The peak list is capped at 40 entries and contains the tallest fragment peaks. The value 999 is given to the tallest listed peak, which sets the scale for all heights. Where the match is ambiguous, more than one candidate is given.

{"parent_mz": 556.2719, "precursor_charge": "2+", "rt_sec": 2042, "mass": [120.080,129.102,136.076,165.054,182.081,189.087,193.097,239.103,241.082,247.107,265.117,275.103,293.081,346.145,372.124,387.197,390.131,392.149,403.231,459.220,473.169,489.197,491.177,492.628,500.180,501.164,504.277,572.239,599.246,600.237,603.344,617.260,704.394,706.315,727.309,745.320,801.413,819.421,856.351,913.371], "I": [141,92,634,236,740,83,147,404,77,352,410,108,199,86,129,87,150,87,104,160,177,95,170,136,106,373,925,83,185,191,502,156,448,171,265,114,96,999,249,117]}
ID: EYDTVTREV, 0.99
Mods: none
Formula: C47H74N12O19
Bond coverage: 5 of 8
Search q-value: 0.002
Protein's organism: Homo sapiens
Neutral mass: 1110.529 Da
Assigned peaks:
403.231	y3
504.277	y4
603.344	y5
704.394	y6
819.421	y7
801.413	y7-18
275.103	b2-18
390.131	b3-18
491.177	b4-18
265.117	a2
387.197	TRE internal
136.076	immonium Y

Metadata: Sample source (organism): Homo sapiens. The sample: strain: C1R.B*35:01; material: B-lymphoblastoid cells; genotype: transfected with HLA-B*35:01; treatment: uninfected; extract: HLA class I peptides immunopurified with W6/32 antibody; fraction: pool 1. These peptides were analyzed without prior protease digestion. Analysis was carried out on Q Exactive.